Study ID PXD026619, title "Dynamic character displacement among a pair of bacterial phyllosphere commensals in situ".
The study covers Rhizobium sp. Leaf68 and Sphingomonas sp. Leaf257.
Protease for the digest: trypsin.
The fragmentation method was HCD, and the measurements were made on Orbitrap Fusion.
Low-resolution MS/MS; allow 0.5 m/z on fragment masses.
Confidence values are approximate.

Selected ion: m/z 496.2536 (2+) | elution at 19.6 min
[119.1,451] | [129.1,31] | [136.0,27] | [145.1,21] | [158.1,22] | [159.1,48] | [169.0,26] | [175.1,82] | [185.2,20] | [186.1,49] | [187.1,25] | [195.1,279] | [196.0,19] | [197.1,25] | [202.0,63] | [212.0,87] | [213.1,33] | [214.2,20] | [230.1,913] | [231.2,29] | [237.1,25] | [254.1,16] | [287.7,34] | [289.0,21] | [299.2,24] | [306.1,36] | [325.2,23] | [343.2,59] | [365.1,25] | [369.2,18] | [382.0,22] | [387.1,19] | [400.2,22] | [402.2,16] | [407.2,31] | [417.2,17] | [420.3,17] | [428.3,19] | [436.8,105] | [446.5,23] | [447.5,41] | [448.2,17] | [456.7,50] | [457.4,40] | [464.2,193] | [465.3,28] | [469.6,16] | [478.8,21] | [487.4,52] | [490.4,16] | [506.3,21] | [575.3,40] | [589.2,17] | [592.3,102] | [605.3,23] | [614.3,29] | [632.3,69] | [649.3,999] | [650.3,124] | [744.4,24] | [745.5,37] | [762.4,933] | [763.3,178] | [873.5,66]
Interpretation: TQIGQGTMR
P(correct): 99%
Next best: nothing close
Chemical formula: C39H70N14O14S | Calculated mass: 990.4917 Da | Precursor mass error: +1.0 ppm | Intensity explained: 71% | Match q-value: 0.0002 | Neutral mass: 990.493 Da | Residues the ladder does not order: T1-Q2
Ions assigned:
158.1  y1-NH3
175.1  y1
202.0  a2
212.0  b2-H2O
230.1  b2
306.1  y2
325.2  b3-H2O
343.2  b3
400.2  b4
407.2  y3
436.8  y8-H2O++
464.2  y4
465.3  y4 iso1
575.3  y5-NH3
592.3  y5
632.3  y6-NH3
649.3  y6
650.3  y6 iso1
744.4  y7-H2O
745.5  y7-NH3
762.4  y7
763.3  y7 iso1
873.5  y8-NH3